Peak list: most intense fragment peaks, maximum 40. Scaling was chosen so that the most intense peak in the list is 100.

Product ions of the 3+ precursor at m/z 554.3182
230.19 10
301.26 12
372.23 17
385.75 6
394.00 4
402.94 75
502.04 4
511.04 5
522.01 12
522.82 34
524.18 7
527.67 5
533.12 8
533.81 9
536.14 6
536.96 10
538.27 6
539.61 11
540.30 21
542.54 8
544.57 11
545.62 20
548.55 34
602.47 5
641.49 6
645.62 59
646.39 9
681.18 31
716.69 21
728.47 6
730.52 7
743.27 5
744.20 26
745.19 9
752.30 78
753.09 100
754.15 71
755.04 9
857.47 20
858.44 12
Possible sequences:
1. (tmt)-AAPATSEGQSK(tmt)R	high, 99%
Chemical formula: C64[13C]8H123N19[15N]2O23 | Precursor error: +1.1 ppm | Explained intensity: 43% | Bonds covered: 8 of 11 | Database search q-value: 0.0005 | Protein's organism: Homo sapiens | Observed mass: 1659.933 Da | Residues the ladder does not order: P3-A4, G8-Q9, S10-K11
Assignments:
y5²⁺ 402.94
y7²⁺ 511.04
y10²⁺ 645.62
y11²⁺ 681.18
b1 301.26
b2 372.23
b4 540.30
b5 641.49
b6 728.47
b7 857.47
b9²⁺ 522.01
b11²⁺ 744.20
y3-NH3 602.47
y4-NH3 730.52
precursor-H2O³⁺ 548.55
b7+i 858.44

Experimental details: Source species: Homo sapiens. Recorded for this sample: fraction: 17. enzyme=trypsin. Measured on Orbitrap Fusion Lumos (CID). Expect fragment mass errors of up to 0.5 m/z.